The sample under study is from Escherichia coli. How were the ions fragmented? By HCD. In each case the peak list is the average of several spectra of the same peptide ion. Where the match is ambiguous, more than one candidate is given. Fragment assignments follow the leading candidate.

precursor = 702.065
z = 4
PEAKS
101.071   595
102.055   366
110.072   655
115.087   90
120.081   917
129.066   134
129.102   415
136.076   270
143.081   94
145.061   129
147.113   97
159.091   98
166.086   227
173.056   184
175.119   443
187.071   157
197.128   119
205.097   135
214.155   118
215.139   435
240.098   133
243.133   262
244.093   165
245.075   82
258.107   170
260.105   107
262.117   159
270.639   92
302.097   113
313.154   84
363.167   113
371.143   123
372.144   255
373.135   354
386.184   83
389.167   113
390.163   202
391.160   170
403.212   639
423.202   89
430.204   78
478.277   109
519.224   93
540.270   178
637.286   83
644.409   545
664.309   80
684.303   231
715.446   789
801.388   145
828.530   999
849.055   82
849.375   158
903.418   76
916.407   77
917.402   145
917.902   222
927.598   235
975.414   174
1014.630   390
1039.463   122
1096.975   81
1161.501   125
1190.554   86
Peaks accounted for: 175.119 y1 +R | 403.212 y3 +PM | 540.270 y4 +H | 270.639 y4^2 | 917.402 y7 +DN(+0.98)F | 917.902 y13^2 | 975.414 y14^2 +D | 1039.463 y15^2 +K | 1096.975 y16^2 +D | 1161.501 y17^2 +E | 243.133 b2 +IE | 386.184 y3-NH3 | 215.139 a2 | 101.071 imm Q | 102.055 imm E | 110.072 imm H | 120.081 imm F | 159.091 imm W
Best hit: IEQLEDKDWEREWMDN(+0.98)FHPMR, very strong
Chemical formula: C123H177N33O39S2 | Theoretical neutral mass: 2804.2323 Da | Matched intensity: 39% | Residues whose order the peaks leave open: I1-E2, Q3-L4, W9-M14, D15-F17, P19-M20